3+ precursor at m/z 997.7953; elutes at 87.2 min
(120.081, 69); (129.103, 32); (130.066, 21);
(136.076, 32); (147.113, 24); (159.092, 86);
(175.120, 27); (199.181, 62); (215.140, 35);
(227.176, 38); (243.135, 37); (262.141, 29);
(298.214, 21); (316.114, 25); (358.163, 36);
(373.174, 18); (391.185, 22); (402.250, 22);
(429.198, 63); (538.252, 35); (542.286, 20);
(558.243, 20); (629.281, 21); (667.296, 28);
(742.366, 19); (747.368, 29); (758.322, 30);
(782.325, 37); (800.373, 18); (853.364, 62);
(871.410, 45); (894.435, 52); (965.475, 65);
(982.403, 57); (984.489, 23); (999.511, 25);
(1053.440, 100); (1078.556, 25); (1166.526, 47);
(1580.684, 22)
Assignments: {"y1": 147.113, "y2": 262.141, "y3": 391.185, "y4": 538.252, "y5": 667.296, "y6": 782.325, "y7": 853.364, "y8": 982.403, "y9": 1053.440, "y10": 1166.526, "y14": 1580.684, "b2": 243.135, "b3": 358.163, "b4": 429.198, "b5": 542.286, "b7": 800.373, "b8": 871.410, "b9": 984.489, "y1-18": 129.103, "y3-18": 373.174, "a2": 215.140, "internal EDA": 316.114, "imm(F)": 120.081, "imm(W)": 159.092}
Suggested sequence: IEDAIEEAIQWLDGNQLAEADEFEDK - very high
Mods: none
Elemental formula: C130H195N31O50
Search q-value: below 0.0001

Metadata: Cleaved with trypsin. Method used for fragmentation: HCD.